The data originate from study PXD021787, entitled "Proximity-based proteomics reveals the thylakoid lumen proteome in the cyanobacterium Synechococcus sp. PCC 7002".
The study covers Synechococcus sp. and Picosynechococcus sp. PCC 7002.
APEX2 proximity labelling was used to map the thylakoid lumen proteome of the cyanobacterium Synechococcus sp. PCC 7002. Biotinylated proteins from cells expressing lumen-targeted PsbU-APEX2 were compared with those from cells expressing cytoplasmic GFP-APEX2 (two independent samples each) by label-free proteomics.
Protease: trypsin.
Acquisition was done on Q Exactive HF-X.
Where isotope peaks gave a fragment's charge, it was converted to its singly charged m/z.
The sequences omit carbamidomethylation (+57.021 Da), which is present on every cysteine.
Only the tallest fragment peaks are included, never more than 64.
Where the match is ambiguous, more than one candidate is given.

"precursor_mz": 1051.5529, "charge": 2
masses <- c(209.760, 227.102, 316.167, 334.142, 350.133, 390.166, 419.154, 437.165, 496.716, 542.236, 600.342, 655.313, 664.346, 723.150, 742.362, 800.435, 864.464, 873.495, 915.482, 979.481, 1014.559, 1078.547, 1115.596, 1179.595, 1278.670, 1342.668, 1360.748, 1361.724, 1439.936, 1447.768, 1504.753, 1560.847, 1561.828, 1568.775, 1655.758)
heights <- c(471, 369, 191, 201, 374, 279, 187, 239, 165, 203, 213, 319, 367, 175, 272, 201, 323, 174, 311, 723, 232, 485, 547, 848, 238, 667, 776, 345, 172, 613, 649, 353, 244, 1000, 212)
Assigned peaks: 334.142: b3, 542.236: b5, 655.313: b6, 742.362: b7, 873.495: y9, 1278.670: b13-CH4SO, 1342.668: b13, 1360.748: y14, 1447.768: y15, 1560.847: y16
Suggested sequence: M(+15.99)VSHALSPGSFVLVAEGASVK
Probability correct: 0.90
Modified residues: oxidation on M1
Monoisotopic mass: 2101.0878 Da
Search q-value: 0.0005
Measured neutral mass: 2101.091 Da
Order taken from the database: M1-S3, H4-A5, P8-V12, V14-K21